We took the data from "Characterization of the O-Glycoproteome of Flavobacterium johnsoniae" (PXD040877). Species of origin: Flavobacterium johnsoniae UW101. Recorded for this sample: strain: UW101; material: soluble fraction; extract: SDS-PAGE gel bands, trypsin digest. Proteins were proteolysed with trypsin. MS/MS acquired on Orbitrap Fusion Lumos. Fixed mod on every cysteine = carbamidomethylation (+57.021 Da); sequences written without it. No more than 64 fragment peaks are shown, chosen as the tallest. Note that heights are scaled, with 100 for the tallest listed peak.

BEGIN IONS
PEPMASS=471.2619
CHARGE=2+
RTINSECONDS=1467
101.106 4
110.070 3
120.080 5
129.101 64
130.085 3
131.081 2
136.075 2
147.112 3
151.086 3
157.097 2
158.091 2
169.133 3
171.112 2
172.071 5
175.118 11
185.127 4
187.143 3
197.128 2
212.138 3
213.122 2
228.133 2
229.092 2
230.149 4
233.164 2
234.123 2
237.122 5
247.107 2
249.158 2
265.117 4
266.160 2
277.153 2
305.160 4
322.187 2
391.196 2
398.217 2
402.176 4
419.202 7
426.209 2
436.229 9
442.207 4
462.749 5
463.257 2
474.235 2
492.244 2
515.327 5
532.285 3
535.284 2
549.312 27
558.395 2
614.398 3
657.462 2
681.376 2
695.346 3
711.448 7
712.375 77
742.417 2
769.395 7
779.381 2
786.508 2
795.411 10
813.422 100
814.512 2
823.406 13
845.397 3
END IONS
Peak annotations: 175.118 (y1 +R), 322.187 (y2 +F), 436.229 (y3 +N), 549.312 (y4 +L), 712.375 (y5 +Y), 813.422 (y6 +T), 230.149 (b2 +KT), 158.091 (y1-NH3), 305.160 (y2-NH3), 419.202 (y3-NH3), 532.285 (y4-NH3), 695.346 (y5-NH3), 795.411 (y6-H2O), 212.138 (b2-H2O), 213.122 (b2-NH3), 101.106 (a1), 462.749 (precursor-NH3 2+), 228.133 (LN internal), 237.122 (TY-CO internal), 247.107 (TY-H2O internal), 249.158 (YL-CO internal), 265.117 (TY internal), 277.153 (YL internal), 391.196 (YLN internal), 492.244 (TYLN internal), 120.080 (F immonium), 136.075 (Y immonium)
Candidate: KTYLNFR 99%
Formula: C44H68N12O11
Calculated mass: 940.5131 Da
Mass error: -4.0 ppm
Explained intensity: 64%
Bond coverage: 6 of 6
Protein match: Candidate beta-D/alpha-L-glycosyltransferase Glycosyltransferase family 2 (Fjoh_2920, A5FFS1)
Protein positions: 232-238
Taxon: Flavobacterium johnsoniae
Observed mass: 940.509 Da